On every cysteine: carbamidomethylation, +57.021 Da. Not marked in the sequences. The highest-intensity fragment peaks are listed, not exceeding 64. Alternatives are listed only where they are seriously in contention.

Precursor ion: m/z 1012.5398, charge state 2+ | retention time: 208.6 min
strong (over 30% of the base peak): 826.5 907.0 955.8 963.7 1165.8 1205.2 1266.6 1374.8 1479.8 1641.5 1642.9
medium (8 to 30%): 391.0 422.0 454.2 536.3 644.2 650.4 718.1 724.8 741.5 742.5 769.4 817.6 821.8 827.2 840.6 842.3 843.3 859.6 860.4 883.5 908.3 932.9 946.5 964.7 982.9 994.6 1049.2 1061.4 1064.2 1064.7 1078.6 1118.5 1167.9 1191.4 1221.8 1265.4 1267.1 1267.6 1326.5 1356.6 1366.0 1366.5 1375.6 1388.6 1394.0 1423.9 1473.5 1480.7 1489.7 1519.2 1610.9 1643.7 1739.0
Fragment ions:
- 946.5: b8-18 or y9-17
- 963.7: y9
- 1479.8: b13
- 1480.7: b13 isotope
Top hit: FSNFIINKPFSAINNAAR (tentative, 60%); alternatively something unlisted (tentative, 40%)
Measured neutral mass: 2023.065 Da

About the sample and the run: Sample organism: Escherichia coli. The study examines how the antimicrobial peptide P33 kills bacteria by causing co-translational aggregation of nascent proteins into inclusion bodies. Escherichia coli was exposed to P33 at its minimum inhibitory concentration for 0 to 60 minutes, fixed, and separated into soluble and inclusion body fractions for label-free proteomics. Sample conditions: material: cells. The sample was digested using trypsin. Recorded on LTQ Orbitrap Elite. Fragment m/z values are accurate only to about 0.5.